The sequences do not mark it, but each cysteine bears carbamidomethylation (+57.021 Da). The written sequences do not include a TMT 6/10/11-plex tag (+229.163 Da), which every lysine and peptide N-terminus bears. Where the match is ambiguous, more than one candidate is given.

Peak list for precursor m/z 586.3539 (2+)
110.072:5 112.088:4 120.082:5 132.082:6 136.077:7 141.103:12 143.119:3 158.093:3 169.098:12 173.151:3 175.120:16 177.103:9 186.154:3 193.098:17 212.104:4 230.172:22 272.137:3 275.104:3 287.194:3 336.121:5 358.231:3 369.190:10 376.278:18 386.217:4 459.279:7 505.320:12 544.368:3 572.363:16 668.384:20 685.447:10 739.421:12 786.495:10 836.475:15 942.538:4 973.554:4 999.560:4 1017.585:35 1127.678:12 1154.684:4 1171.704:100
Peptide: GATLITPNR
Chance of being right: 99%
Also possible: n/a
Modifications: only the fixed ones | Formula: C48[13C]4H91N14[15N]O15 | Calculated monoisotopic mass: 1170.6924 Da | Share of listed intensity explained: 48% | Bonds covered: 7 of 8 | Observed mass: 1170.693 Da
Peak labels:
| m/z | ion |
|---|---|
| 175.120 | y(1) +R |
| 386.217 | y(3) +PN |
| 287.194 | b(1) +G |
| 358.231 | b(2) +A |
| 459.279 | b(3) +T |
| 572.363 | b(4) +L |
| 685.447 | b(5) +I |
| 786.495 | b(6) +T |
| 158.093 | y(1)-NH3 |
| 272.137 | y(2)-NH3 |
| 369.190 | y(3)-NH3 |
| 544.368 | a(4) |
| 1171.704 | parent |
| 112.088 | imm(R-NH3) |
| 230.172 | whole tag |

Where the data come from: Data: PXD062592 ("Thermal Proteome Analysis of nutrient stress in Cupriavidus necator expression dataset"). The material is from Cupriavidus necator H16. Sample conditions: strain: H16; material: cells. Digestion protease: trypsin. The mass spectrometer was Q Exactive. Fragment peaks have been charge-reduced to 1+ wherever their charge could be determined.